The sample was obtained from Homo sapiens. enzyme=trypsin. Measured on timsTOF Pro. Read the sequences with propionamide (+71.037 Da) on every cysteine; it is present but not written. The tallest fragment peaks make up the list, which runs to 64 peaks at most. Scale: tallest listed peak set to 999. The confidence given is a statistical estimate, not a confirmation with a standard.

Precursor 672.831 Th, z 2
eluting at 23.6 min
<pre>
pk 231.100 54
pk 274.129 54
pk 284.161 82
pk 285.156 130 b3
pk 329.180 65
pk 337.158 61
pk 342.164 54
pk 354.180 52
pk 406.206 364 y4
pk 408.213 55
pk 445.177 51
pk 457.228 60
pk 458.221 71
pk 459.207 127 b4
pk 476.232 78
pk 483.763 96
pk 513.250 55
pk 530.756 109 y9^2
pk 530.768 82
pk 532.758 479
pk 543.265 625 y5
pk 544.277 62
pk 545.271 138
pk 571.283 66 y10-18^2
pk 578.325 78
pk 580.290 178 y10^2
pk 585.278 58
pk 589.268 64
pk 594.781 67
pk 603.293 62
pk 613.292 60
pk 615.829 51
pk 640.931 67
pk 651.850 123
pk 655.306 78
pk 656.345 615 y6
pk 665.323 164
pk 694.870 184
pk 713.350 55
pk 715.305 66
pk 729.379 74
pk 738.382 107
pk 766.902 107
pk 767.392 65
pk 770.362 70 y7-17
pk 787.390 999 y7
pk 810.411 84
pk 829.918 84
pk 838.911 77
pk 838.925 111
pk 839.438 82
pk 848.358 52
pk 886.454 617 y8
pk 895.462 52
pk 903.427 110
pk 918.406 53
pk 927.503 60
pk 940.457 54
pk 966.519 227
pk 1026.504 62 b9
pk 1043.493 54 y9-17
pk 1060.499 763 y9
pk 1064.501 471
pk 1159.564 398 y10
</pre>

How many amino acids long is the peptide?
A total of 12 residues.

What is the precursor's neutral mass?
Neutral mass = 2 × (m/z − 1.00728) = 1343.647 Da.

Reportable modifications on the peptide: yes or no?
No reportable modification.

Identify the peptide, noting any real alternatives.
GQVCVMIHSGSR (almost certain, 99%)

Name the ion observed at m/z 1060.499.
The peak at m/z 1060.499 comes from y9, that is, the last 9 residues (CVMIHSGSR), charge 1+.